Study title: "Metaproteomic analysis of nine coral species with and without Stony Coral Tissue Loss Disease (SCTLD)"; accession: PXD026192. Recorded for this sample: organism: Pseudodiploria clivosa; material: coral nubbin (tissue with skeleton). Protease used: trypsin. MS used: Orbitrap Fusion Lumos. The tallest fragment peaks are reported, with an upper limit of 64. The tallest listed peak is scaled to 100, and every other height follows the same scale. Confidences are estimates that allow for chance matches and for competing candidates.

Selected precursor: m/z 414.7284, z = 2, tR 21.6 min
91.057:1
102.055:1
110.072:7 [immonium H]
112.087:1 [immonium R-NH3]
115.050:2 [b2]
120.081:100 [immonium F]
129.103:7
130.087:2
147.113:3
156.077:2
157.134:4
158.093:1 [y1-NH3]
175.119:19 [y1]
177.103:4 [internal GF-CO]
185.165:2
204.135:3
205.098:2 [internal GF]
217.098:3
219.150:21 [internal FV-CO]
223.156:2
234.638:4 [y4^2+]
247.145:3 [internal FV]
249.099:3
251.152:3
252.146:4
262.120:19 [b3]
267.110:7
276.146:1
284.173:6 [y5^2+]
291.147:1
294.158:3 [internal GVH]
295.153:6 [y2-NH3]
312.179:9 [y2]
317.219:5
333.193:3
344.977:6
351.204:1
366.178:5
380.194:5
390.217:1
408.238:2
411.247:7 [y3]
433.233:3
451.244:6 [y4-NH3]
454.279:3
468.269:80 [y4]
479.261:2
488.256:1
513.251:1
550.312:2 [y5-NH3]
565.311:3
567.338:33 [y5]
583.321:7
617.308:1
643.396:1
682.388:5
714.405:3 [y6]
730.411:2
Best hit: GGFVGVHR
ID confidence: secure
Modified residues: none; Formula: C37H57N13O9; Calculated monoisotopic mass: 827.4402 Da; Error: +2.4 ppm; Bond coverage: 6 of 7; Order not fixed by the main ion series: none